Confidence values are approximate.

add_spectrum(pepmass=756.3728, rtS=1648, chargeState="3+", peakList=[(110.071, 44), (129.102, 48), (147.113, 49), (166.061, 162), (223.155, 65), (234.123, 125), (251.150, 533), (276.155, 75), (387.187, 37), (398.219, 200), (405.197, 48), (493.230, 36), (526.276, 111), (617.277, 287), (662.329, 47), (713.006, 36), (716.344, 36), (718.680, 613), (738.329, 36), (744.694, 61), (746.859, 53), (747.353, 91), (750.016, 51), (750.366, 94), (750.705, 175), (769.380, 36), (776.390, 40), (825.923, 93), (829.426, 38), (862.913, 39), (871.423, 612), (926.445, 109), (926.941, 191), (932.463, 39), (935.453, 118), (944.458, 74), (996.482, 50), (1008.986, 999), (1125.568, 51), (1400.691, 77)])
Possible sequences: {"IHFQPYQSGHKDLVPDEEK": "99%"}
Molecular formula: C102H151N27O32
Mass error: -2.3 ppm
Share of listed intensity explained: 85%
Bonds covered: 11 of 18
Measured neutral mass: 2266.097 Da
Order not shown by the fragments: P5-K11, P15-D16
Annotation:
147.113,y1
276.155,y2
405.197,y3
617.277,y5
716.344,y6
829.426,y7
944.458,y8
871.423,y15++
935.453,y16++
1008.986,y17++
718.680,y18+++
251.150,b2
398.219,b3
526.276,b4
662.329,b11++
776.390,b13++
825.923,b14++
996.482,b17++
129.102,y1-H2O
387.187,y3-H2O
926.445,y8-H2O
862.913,y15-NH3++
926.941,y16-NH3++
223.155,a2
750.366,prec-H2O+++
750.705,prec-NH3+++
110.071,H immonium

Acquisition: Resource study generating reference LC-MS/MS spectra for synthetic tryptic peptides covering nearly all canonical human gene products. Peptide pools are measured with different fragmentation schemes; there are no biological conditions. Conditions of this sample: run type: standard. For these spectra the fragmentation method was HCD. Source: synthetic peptides.